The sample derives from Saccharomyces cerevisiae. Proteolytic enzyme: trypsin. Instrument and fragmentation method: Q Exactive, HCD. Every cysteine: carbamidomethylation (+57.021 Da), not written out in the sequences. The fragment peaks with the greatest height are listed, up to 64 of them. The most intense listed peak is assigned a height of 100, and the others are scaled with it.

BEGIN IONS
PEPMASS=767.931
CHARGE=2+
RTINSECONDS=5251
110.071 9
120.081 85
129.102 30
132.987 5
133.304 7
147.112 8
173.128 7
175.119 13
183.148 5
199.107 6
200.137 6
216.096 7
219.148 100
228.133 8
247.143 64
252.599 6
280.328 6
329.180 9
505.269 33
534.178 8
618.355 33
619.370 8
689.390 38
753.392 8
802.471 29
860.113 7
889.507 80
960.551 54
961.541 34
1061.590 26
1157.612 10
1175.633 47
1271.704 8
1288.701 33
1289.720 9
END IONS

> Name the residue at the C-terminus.
That is arginine (R).

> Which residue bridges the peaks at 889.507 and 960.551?
The step is 71.044; alanine (A) has residue mass 71.037 and matches it.

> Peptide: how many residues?
Number of residues: 15.

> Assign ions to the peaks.
219.148: a2
120.081: imm F
889.507: y9
247.143: b2
960.551: y10
1175.633: y12
689.390: y7
1288.701: y13
618.355: y6
505.269: y5
802.471: y8
1061.590: y11
175.119: y1
1157.612: y12-H2O
329.180: int. LNT
228.133: int. LN
1271.704: y13-NH3
216.096: int. NT
200.137: int. LN-CO

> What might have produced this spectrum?
1) FVLNTASLAIATTGR - high, 99%